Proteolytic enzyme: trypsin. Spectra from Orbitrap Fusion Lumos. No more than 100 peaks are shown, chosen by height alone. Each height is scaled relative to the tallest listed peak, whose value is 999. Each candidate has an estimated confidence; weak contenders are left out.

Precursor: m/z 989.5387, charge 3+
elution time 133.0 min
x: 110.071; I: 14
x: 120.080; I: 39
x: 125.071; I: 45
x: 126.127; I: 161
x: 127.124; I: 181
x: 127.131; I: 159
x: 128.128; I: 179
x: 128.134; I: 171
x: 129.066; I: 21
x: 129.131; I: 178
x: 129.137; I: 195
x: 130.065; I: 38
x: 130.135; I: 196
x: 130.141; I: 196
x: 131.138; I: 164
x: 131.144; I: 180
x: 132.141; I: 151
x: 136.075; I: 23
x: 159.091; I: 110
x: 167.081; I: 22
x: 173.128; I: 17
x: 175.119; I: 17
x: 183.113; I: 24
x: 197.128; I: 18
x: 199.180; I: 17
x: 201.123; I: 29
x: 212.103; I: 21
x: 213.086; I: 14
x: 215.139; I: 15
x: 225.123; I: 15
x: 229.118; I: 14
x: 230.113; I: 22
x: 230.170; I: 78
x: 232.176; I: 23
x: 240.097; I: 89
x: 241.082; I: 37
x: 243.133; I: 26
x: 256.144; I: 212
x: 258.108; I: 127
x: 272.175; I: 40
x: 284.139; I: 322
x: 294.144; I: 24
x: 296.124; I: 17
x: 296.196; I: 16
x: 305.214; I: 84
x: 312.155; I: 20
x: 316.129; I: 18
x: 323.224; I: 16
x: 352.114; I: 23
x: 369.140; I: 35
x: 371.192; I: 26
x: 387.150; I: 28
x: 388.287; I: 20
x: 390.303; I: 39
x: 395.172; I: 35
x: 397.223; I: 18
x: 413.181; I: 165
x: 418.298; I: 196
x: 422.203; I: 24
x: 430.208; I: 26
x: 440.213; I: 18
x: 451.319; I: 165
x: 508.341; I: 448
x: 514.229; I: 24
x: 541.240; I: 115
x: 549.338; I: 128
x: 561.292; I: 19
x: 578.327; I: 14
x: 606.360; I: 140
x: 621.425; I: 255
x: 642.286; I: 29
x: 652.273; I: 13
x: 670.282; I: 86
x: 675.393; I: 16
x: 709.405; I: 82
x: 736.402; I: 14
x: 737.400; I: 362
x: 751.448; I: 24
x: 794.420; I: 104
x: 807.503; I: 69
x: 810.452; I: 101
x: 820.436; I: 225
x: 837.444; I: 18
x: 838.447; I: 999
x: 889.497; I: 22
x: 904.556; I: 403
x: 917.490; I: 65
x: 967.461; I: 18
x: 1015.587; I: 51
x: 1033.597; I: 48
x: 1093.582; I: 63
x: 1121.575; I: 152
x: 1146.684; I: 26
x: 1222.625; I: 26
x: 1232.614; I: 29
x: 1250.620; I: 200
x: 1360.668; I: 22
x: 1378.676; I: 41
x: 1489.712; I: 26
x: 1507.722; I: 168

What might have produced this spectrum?
[+304.2071]-LMGMTPWEQELSLLEPWIGK[+304.2071] [99%]

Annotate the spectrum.
reporter 126.13, reporter 127.12, reporter 127.13, reporter 128.13, reporter 128.13, reporter 129.13, reporter 129.14, reporter 130.14, reporter 130.14, reporter 131.14, reporter 131.14, reporter 132.14, immonium W 159.09, internal LS-CO 173.13, internal LS-H2O 183.11, internal LS 201.12, internal EL-CO 215.14, internal EL-H2O 225.12, internal EQ-CO 230.11, internal EQ-H2O 240.10, internal EL 243.13, internal PW-CO 256.14, internal EQ 258.11, internal PW 284.14, cleaved tag 305.21, internal WE 316.13, internal EQE-H2O 369.14, internal QEL 371.19, internal EQE 387.15, a1 390.30, internal PWE-H2O 395.17, internal PWI 397.22, internal PWE 413.18, b1 418.30, y1 451.32, y2 508.34, internal TPWE 514.23, internal PWEQ 541.24, b2 549.34, b3 606.36, y3 621.43, internal PWEQE 670.28, a4 709.41, b4 737.40, y4 807.50, a5 810.45, b5-H2O 820.44, b5 838.45, y5 904.56, b6-H2O 917.49, y6-H2O 1015.59, y6 1033.60, a7 1093.58, b7 1121.58, y7 1146.68, a8 1222.63, b8-H2O 1232.61, b8 1250.62, b9-H2O 1360.67, b9 1378.68, b10-H2O 1489.71, b10 1507.72

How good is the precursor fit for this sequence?
Error 0.0 ppm vs. calculated m/z 989.5387.